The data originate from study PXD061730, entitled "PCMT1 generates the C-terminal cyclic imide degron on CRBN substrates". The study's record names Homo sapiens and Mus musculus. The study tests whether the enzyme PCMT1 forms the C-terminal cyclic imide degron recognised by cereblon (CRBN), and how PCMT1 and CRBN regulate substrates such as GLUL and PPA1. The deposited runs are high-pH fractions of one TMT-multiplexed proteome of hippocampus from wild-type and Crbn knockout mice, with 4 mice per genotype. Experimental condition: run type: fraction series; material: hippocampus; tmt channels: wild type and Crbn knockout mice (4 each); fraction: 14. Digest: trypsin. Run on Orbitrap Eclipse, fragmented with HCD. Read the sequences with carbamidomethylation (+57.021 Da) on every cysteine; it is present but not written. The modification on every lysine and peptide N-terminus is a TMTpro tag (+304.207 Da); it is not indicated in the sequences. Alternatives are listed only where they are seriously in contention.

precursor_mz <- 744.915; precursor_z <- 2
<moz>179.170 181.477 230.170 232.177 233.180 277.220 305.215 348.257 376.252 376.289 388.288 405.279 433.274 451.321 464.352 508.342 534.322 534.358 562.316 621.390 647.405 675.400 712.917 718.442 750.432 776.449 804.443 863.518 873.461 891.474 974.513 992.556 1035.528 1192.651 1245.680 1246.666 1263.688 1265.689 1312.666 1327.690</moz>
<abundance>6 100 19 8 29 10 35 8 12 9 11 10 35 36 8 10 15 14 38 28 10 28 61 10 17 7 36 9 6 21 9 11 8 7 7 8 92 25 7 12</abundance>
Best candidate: QELESM(ox)K
Assignment confidence: 85%
Competing matches: QEIESM(ox)K, probability 15%
PTMs: oxidation on M6
Monoisotopic mass: 1487.8151 Da
Share of listed intensity explained: 51%
Backbone bonds with an ion: 6 of 6
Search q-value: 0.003
Order not fixed by the main ion series: none
Peak annotations for the leading candidate: 451.321 -> y1 | 433.274 -> b1 | 562.316 -> b2 | 675.400 -> b3 | 804.443 -> b4 | 891.474 -> b5 | 534.358 -> y2-CH4SO | 621.390 -> y3-CH4SO | 750.432 -> y4-CH4SO | 863.518 -> y5-CH4SO | 992.556 -> y6-CH4SO | 873.461 -> b5-H2O | 974.513 -> b6-CH4SO | 405.279 -> a1 | 534.322 -> a2 | 647.405 -> a3 | 776.449 -> a4 | 712.917 -> p-CH4SO²⁺ | 305.215 -> tag ion